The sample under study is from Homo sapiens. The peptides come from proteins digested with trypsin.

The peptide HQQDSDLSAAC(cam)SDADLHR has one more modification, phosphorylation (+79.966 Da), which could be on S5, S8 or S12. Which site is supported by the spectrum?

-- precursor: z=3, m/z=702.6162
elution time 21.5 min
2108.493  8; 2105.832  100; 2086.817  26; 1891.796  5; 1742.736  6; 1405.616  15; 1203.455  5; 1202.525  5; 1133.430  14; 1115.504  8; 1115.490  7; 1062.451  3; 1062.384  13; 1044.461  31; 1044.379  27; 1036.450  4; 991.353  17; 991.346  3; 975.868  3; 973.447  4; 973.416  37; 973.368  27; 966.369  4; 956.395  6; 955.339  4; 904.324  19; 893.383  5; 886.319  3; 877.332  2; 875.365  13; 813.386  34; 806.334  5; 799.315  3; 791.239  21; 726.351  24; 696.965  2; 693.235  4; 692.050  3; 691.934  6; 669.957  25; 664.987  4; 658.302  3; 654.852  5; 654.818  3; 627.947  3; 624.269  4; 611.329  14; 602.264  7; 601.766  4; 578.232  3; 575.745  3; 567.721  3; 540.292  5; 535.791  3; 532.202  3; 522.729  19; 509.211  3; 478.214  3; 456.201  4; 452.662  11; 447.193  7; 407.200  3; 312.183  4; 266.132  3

The location is S5: HQQDS(ph)DLSAAC(cam)SDADLHR. Compatible with b7^2+ at 452.662, b6 at 791.239 and b7 at 904.324: S5. Not compatible: S8. The observation of y7 at 813.386, y8 at 973.416 and y9 at 1044.461 is consistent with S5 and inconsistent with S12.

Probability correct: 0.99
Labelled peaks: 312.183 is y2 | 540.292 is y4 | 611.329 is y5 | 726.351 is y6 | 813.386 is y7 | 407.200 is y7^2+ | 973.416 is y8 | 1044.461 is y9 | 522.729 is y9^2+ | 1115.490 is y10 | 1202.525 is y11 | 601.766 is y11^2+ | 658.302 is y12^2+ | 799.315 is y14^2+ | 509.211 is b4 | 791.239 is b6 | 904.324 is b7 | 452.662 is b7^2+ | 991.353 is b8 | 1062.384 is b9 | 1133.430 is b10 | 966.369 is b17^2+ | 956.395 is y8-NH3 | 478.214 is y8-H2O^2+ | 1742.736 is y16-H3PO4 | 578.232 is b5-H3PO4 | 806.334 is b7-H3PO4 | 886.319 is b7-H2O | 893.383 is b8-H3PO4 | 447.193 is b8-H3PO4^2+ | 1044.379 is b9-H2O | 669.957 is precursor-H3PO4^3+ | 2105.832 is precursor